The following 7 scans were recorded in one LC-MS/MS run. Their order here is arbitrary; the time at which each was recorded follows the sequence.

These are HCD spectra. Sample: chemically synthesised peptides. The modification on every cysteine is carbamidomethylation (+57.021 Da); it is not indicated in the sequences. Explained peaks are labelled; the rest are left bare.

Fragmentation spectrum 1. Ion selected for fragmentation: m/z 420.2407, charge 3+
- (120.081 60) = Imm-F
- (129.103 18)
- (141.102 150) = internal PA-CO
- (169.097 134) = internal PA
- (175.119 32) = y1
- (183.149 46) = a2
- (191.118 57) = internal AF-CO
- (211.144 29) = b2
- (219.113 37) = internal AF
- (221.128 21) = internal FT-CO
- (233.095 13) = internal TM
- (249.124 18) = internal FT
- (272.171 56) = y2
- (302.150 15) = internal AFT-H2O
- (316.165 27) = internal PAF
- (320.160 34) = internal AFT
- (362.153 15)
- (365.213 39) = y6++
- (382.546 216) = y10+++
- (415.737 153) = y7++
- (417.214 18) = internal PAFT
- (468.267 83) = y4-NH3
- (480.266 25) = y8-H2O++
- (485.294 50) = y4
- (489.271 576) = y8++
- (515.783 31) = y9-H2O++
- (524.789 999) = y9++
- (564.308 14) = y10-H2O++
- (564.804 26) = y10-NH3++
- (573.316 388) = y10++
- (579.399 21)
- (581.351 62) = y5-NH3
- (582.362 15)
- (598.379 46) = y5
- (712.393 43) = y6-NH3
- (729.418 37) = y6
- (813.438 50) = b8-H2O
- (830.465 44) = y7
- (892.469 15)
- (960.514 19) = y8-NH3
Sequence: LPAFTMLGRPR
Estimated confidence: very strong
tR = 39.4 min

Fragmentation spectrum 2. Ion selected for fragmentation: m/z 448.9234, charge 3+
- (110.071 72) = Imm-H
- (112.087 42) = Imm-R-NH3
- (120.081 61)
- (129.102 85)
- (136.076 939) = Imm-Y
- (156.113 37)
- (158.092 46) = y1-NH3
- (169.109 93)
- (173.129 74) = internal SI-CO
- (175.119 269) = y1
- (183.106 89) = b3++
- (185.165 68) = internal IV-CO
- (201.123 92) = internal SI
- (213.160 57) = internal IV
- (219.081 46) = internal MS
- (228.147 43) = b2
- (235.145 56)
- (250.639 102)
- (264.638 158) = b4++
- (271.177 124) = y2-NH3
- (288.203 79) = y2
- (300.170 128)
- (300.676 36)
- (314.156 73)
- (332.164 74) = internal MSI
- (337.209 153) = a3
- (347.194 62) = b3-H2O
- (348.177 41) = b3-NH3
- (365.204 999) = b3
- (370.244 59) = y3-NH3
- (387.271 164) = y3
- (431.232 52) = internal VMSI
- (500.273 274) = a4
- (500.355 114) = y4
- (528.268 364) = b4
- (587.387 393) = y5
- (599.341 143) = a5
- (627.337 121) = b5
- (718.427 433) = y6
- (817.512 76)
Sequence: RAHYVMSIVIR
Estimated confidence: very strong
tR = 31.7 min

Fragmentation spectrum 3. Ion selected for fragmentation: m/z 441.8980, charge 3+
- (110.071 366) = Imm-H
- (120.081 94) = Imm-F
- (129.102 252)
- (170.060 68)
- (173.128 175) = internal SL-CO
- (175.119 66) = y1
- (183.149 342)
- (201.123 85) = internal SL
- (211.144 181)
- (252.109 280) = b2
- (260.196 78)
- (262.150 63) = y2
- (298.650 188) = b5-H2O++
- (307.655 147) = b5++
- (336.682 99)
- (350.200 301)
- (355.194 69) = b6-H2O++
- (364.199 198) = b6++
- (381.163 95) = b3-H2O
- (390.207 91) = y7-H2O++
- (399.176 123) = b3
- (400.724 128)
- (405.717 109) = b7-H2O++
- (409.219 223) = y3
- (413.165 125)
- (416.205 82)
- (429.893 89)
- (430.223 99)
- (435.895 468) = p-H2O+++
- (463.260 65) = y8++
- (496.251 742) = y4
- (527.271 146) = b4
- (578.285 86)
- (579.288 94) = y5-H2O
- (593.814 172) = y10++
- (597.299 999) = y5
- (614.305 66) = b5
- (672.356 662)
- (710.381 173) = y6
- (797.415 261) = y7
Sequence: HNFKSLTSFSR
Estimated confidence: very strong
tR = 25.6 min

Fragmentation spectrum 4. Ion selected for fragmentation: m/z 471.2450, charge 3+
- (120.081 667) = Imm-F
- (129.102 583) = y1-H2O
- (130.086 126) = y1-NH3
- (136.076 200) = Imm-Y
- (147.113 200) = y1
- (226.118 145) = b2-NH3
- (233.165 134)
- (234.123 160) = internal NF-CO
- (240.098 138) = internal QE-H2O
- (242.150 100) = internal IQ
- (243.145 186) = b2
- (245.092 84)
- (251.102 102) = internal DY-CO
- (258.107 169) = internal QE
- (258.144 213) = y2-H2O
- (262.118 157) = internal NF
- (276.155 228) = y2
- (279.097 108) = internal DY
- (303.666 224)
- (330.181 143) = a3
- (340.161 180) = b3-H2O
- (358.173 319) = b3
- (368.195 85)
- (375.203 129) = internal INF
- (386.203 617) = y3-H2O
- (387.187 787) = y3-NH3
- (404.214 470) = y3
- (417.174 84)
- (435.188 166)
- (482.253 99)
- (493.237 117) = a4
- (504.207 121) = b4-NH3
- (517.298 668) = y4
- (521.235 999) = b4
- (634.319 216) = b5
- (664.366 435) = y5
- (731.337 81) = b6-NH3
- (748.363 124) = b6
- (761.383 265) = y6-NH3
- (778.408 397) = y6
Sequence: NKDYINFIQEK
Estimated confidence: very strong
tR = 33.4 min

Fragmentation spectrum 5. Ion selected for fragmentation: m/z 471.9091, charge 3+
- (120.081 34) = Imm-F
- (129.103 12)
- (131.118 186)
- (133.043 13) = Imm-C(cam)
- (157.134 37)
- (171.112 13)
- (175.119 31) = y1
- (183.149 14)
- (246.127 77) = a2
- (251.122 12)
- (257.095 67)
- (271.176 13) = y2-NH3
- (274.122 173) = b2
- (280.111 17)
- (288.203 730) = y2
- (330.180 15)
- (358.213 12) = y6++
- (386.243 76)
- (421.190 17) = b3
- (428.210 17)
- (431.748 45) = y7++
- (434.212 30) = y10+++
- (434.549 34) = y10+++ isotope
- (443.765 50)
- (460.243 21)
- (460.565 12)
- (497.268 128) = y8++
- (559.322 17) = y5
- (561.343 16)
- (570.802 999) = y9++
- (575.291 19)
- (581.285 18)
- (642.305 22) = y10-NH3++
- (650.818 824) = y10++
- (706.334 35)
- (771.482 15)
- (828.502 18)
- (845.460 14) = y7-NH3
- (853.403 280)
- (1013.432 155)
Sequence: LCFMFRVGDLR
Estimated confidence: very strong
tR = 46.9 min

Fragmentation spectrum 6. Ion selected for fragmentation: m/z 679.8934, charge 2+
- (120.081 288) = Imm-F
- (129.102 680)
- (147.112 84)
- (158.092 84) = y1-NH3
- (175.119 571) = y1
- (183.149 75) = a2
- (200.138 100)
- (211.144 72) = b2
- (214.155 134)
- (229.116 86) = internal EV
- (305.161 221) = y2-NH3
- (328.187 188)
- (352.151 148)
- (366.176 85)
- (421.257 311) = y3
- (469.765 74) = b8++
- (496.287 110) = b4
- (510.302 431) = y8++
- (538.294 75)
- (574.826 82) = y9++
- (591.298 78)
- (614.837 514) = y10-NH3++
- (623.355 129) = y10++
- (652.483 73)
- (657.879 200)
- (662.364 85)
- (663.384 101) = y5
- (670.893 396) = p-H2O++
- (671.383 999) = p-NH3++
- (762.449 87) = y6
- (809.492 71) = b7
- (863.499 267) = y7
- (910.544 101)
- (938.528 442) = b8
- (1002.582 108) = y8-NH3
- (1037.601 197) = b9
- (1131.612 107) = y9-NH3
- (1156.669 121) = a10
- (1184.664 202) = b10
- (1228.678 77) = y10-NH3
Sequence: LPERTVLEVFR
Estimated confidence: very strong
tR = 40.4 min

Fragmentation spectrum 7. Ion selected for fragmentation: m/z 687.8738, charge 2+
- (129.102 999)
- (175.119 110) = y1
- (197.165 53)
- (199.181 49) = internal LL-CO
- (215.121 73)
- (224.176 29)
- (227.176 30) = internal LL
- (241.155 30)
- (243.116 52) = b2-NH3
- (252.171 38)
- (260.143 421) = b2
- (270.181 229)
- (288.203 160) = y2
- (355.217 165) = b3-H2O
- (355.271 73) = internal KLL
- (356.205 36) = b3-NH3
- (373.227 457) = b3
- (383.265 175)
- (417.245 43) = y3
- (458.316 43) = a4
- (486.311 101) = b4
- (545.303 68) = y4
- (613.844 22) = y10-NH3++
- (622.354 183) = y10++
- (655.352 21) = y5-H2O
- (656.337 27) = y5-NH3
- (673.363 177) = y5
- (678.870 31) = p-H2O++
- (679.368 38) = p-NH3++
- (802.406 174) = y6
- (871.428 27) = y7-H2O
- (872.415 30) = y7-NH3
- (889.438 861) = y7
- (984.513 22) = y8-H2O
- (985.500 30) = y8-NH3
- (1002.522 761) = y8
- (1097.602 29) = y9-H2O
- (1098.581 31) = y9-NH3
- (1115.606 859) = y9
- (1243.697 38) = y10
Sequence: MKLLSEQQELR
Estimated confidence: very strong
tR = 29.3 min